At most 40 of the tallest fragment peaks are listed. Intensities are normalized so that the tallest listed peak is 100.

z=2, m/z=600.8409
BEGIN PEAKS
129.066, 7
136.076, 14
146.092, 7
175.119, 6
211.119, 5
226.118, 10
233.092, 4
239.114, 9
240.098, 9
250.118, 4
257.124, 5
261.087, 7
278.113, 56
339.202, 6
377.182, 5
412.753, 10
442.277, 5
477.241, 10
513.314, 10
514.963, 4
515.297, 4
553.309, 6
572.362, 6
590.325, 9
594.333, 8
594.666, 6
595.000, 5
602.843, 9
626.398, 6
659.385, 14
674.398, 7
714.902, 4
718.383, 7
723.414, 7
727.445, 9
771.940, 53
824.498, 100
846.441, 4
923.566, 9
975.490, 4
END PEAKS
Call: YNVPTIAGLPR, 0.99
Modifications: none
Molecular formula: C55H89N15O15
Monoisotopic mass: 1199.6663 Da
Precursor mass error: +0.8 ppm
Explained intensity: 54%
Bonds covered: 7 of 10
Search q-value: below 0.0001
Neutral mass: 1199.667 Da
Order not fixed by the main ion series: Y1-N2, G8-P10
Assigned peaks: y1+ 175.12 | y4+ 442.28 | y5+ 513.31 | y6+ 626.40 | y7+ 727.45 | y8+ 824.50 | y8++ 412.75 | y9+ 923.57 | b2+ 278.11 | b3+ 377.18 | b2-NH3+ 261.09 | a2+ 250.12 | int(AG) 129.07 | int(AGLP) 339.20 | Y immonium 136.08

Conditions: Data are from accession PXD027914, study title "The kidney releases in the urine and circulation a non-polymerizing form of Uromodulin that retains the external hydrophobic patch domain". Immunoprecipitation with anti-THP+EHP antibody; urea denaturation, TCEP reduction, chloroacetamide alkylation, PNGase F deglycosylation, trypsin/LysC or chymotrypsin digestion, C18 cleanup; Orbitrap Fusion Lumos (CID or EThcD) or Exploris 480 with FAIMS. The sample: organism: Homo sapiens; method: Orbitrap Fusion Lumos, trypsin digest, EThcD. Proteolysis was carried out with trypsin. MS/MS fragmentation: HCD.